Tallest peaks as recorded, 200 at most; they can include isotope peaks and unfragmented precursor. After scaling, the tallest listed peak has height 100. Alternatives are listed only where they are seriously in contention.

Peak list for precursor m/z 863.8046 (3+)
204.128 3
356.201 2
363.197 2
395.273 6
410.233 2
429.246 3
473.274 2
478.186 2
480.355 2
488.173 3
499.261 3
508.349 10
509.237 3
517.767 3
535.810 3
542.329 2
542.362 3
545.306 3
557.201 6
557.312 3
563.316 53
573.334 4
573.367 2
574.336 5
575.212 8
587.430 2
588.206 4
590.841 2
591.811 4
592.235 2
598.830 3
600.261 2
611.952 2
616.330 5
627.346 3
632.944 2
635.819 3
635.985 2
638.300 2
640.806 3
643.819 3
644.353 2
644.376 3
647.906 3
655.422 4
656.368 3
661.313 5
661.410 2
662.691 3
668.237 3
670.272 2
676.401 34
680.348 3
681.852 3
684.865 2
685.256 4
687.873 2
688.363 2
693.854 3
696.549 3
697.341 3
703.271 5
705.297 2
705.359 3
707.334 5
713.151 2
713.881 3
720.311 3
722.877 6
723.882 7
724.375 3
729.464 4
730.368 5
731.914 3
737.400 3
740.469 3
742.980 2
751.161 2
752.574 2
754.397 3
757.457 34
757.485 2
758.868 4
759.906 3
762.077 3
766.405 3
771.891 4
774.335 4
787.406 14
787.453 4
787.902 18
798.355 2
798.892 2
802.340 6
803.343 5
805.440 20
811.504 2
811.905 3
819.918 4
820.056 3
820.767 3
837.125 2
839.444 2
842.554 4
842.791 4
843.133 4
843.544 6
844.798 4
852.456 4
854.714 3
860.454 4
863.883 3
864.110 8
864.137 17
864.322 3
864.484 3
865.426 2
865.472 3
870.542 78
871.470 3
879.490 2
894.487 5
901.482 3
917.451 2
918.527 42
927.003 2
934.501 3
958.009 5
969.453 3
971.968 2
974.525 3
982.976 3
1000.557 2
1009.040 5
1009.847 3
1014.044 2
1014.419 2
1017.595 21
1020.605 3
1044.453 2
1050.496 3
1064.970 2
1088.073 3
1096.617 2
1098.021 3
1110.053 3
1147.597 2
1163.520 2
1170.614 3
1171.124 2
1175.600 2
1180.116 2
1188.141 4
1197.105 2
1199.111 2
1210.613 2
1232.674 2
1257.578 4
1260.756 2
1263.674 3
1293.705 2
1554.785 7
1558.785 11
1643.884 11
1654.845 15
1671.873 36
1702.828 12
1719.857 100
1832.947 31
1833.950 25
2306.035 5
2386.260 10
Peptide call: SKFPLALIPEM[Oxidation]NSQVLELPYVGK (99%)
PTMs: oxidation on M11
Elemental formula: C120H193N27O34S
Calculated monoisotopic mass: 2588.3924 Da
Explained intensity: 55%
Bonds covered: 13 of 22
Precursor neutral mass: 2588.392 Da
Identified fragments:
  563.316 y5+
  676.401 y6+
  805.440 y7+
  918.527 y8+
  1017.595 y9+
  1232.674 y11+
  811.905 y14++
  1719.857 y15+
  1832.947 y16+
  1009.040 y18++
  573.334 b5+
  644.376 b6+
  757.457 b7+
  870.542 b8+
  722.877 b13++
  1671.873 b15+
  1014.044 b18++
  2386.260 b21+
  1702.828 y15-NH3+
  627.346 b6-NH3+
  1554.785 b14-H2O+
  1654.845 b15-NH3+
  729.464 a7+
  1643.884 a15+
  429.246 FPLA internal
  473.274 LPYV internal
  508.349 PLALI internal
  575.212 PEM[Oxidation]NS internal
  703.271 PEM[Oxidation]NSQ internal
  1833.950 y16+ M+1

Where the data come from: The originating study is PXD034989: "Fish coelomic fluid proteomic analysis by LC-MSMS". The peptides come from proteins digested with trypsin. Data acquired on timsTOF Pro.